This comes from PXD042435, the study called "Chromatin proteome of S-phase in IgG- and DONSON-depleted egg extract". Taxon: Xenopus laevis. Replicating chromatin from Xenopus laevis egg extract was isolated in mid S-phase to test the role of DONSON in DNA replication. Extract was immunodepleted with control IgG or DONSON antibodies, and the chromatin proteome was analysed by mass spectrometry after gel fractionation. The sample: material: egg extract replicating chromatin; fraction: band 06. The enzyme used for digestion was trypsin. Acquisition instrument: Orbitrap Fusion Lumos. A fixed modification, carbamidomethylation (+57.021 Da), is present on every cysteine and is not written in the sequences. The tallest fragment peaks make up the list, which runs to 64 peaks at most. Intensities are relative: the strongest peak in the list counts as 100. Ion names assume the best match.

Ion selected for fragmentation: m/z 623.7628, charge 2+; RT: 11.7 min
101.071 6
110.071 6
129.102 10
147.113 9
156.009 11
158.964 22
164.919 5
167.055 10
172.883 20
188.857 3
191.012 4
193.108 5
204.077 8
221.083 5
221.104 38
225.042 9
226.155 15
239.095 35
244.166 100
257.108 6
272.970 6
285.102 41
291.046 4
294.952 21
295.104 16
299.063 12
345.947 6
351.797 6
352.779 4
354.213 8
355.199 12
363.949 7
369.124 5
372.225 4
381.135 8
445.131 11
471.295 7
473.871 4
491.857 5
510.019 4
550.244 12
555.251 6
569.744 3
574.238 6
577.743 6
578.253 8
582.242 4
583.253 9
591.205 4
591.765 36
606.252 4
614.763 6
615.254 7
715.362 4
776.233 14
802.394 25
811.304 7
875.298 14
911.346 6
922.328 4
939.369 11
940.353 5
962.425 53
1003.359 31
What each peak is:
ion	m/z
y1 +K	147.11
y2 +P	244.17
y3 +Q	372.23
y4 +V	471.30
y6 +DE	715.36
y7 +S	802.39
y8 +C	962.43
y9++ +H	550.24
b2 +M(+15.99)H	285.10
b3 +C	445.13
b6 +SDE	776.23
b7 +V	875.30
b8 +Q	1003.36
y1-H2O	129.10
y2-H2O	226.16
y3-H2O	354.21
y3-NH3	355.20
b2-CH4SO	221.10
b3-CH4SO	381.14
b7-CH4SO	811.30
b8-CH4SO	939.37
a2	257.11
precursor-CH4SO++	591.77
precursor-H2O++	614.76
precursor-NH3++	615.25
Q immonium	101.07
H immonium	110.07
Proposed peptides:
#1 M(+15.99)HCSDEVQPK	0.99
PTMs: oxidation on M1 | Molecular formula: C49H79N15O19S2 | Calculated monoisotopic mass: 1245.5118 Da | Error: -0.6 ppm | Intensity explained: 62% | Backbone bonds with an ion: 8 of 9 | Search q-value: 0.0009 | Observed mass: 1245.511 Da | Residues the ladder does not order: D5-E6